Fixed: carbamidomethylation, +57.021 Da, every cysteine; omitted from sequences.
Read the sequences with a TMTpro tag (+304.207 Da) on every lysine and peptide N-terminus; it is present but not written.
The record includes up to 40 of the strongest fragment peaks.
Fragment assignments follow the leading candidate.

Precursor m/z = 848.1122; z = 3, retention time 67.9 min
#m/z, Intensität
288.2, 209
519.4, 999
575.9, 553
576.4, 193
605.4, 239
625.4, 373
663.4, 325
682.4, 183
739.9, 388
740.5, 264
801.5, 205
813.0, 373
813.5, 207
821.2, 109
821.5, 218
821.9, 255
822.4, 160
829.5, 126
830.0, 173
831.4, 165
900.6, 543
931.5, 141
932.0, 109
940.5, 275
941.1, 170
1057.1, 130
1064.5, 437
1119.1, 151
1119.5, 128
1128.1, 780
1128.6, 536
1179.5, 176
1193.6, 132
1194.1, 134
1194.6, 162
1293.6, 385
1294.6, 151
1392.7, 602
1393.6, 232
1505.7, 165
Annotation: 288.2 = y2 | 663.4 = y5 | 821.5 = y7 | 1064.5 = y10 | 1179.5 = y11 | 1293.6 = y12 | 1392.7 = y13 | 1505.7 = y14 | 821.9 = y15²⁺ | 605.4 = b4 | 801.5 = b6 | 900.6 = b7 | 519.4 = b8²⁺ | 575.9 = b9²⁺ | 625.4 = b10²⁺ | 682.4 = b11²⁺ | 739.9 = b12²⁺ | 940.5 = b17²⁺ | 1128.1 = b20²⁺ | 813.0 = y15-H2O²⁺ | 931.5 = b17-H2O²⁺ | 1119.1 = b20-H2O²⁺ | 1294.6 = y12 M+1 | 1393.6 = y13 M+1
Top hit: AAGTPVVHIVNDGGEGTPYDIR
Estimated confidence: 99%
Competing matches: none found
Modified residues: only the fixed ones; Molecular formula: C105[13C]7H177N29[15N]2O36; Precursor mass error: -0.0 ppm; Bonds covered: 11 of 21; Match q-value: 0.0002; Protein match: Isochorismatase (KY5_0726, A0A291Q2Q0); Location: 60-81; Taxon: Streptomyces formicae; Precursor neutral mass: 2541.315 Da; Residues whose order the peaks leave open: A1-T4, P5-V6, G13-E15, G16-T17, P18-D20, I21-R22

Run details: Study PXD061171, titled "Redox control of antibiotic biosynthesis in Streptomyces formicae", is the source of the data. The specimen is from Streptomyces formicae. The sample: material: whole-cell biomass; medium: SFM agar; time: 5 days growth. The proteins had been digested by trypsin. Acquired on Orbitrap Eclipse with CID. The fragment scans are low resolution (about ±0.5 m/z).